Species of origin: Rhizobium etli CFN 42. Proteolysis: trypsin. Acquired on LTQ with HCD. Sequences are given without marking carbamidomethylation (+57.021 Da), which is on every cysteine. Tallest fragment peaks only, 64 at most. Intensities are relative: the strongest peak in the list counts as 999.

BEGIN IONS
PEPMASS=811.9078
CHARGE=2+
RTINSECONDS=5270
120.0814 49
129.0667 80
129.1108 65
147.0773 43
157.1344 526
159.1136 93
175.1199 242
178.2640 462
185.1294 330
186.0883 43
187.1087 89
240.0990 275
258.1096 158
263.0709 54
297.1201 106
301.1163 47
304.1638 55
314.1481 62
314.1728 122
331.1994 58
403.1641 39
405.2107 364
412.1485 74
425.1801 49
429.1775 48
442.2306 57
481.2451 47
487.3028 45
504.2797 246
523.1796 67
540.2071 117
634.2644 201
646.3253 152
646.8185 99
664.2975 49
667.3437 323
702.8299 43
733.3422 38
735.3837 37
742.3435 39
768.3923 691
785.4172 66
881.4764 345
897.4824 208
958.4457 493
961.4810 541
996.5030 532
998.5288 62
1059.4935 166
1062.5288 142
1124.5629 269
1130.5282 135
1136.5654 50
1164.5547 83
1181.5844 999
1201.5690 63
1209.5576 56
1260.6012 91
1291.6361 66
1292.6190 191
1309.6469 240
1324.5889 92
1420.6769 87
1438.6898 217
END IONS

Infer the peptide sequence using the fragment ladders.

The 2+ precursor at m/z 811.9078 corresponds to a neutral mass of 1621.801 Da.

y ions: C-terminus first, starting mass water plus a proton (19.018):
y1 175.1199: +156.1021 = R
y2 304.1638: +129.0439 = E
y3 405.2107: +101.0469 = T
y4 504.2797: +99.0690 = V
y5 667.3437: +163.0640 = Y
y6 768.3923: +101.0486 = T
y7 881.4764: +113.0841 = L/I
y8 996.5030: +115.0266 = D
y9 1124.5629: +128.0599 = Q
y10 1181.5844: +57.0215 = G
y11 1309.6469: +128.0625 = Q
y12 1438.6898: +129.0429 = E
Subtract the last y ion from the whole peptide (MH+): 184.12 = tentatively A + L/I, order unknown

Take a proton (1.007) as the start and read the b series from the N-terminus:
b2 185.1294: +184.1221 = tentatively A + L/I, order unknown
b3 314.1728: +129.0434 = E
b4 442.2306: +128.0578 = Q
b ion 742.3435: +300.1129 = tentatively H + Y, or N + W, order unknown

These singly charged ions give only part of the sequence: [gap 184.1221]EQGQDLTYVTER. I and L are not distinguished.

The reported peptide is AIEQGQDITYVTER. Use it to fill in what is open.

- AI: calculated 184.121, observed 184.1221
Its calculated mass is 1621.795 Da, and the precursor gives 1621.801.

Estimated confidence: high
Ion assignments:
a2 157.13
y1 175.12
b2 185.13
int(QG) 186.09
int(EQ-H2O) 240.10
int(EQ) 258.11
int(GQD) 301.12
y2 304.16
int(QGQ) 314.15
b3 314.17
y3 405.21
int(QGQD) 429.18
b4 442.23
b5-H2O 481.25
y4 504.28
y11-H2O(2+) 646.33
y11-NH3(2+) 646.82
y5 667.34
b7 742.34
y6 768.39
y7 881.48
y8 996.50
y9 1124.56
y10-NH3 1164.55
y10 1181.58
b11-NH3 1201.57
y11-H2O 1291.64
y11-NH3 1292.62
y11 1309.65
y12-H2O 1420.68
y12 1438.69